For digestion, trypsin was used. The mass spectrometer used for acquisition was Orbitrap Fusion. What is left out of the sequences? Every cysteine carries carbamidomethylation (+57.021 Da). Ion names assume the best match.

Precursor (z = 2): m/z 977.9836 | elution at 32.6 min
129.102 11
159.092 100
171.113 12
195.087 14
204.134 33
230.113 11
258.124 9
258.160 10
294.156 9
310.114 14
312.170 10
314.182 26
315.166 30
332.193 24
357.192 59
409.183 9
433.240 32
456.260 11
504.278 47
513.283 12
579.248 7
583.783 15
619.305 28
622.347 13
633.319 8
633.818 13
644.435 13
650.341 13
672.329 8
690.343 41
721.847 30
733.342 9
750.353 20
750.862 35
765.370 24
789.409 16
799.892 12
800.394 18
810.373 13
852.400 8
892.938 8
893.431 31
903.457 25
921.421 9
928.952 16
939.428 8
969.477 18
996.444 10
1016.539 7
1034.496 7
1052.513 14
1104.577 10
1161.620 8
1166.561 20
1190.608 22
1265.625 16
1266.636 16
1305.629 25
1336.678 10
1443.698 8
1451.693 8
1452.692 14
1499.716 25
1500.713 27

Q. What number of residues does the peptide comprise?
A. The peptide has 19 residues.

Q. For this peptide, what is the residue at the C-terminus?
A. Lysine (K).

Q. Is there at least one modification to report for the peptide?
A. No modifications to list.

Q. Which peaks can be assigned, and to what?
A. y1-H2O+ at 129.102 | Imm-W at 159.092 | b2+ at 171.113 | internal-GH at 195.087 | y2+ at 204.134 | internal-TQ at 230.113 | internal-AW at 258.124 | internal-VGH at 294.156 | internal-GHD at 310.114 | y3-H2O+ at 314.182 | y3-NH3+ at 315.166 | y3+ at 332.193 | b3+ at 357.192 | internal-VGHD at 409.183 | y4+ at 433.240 | b4+ at 456.260 | y5+ at 504.278 | b5+ at 513.283 | b11++ at 583.783 | y6+ at 619.305 | a6+ at 622.347 | b12++ at 633.319 | b6+ at 650.341 | y7-H2O+ at 672.329 | y7+ at 690.343 | y14++ at 721.847 | y15++ at 750.353 | b7+ at 765.370 | y8+ at 789.409 | y16++ at 799.892 | y16++ isotope at 800.394 | b8+ at 852.400 | y17++ at 892.938 | y9+ at 903.457 | b9-H2O+ at 921.421 | b9+ at 939.428 | p-NH3++ at 969.477 | y10+ at 1016.539 | b10-H2O+ at 1034.496 | b10+ at 1052.513 | b11+ at 1166.561 | y12+ at 1190.608 | b12+ at 1265.625 | b12+ isotope at 1266.636 | y13+ at 1305.629 | b13+ at 1336.678 | b14+ at 1451.693 | y15+ at 1499.716 | y15+ isotope at 1500.713

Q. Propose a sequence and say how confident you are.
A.
1. VAWVGHDSSINVADATQGK - very high, 99%

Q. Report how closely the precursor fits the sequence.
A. Error in ppm: -0.9 (calculated m/z 977.9845).

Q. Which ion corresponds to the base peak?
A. That's Imm-W at m/z 159.092, in other words the immonium ion of tryptophan.

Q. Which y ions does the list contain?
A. y2, y3, y4, y5, y6, y7, y8, y9, y10, y12, y13, y14, y15, y16 and y17.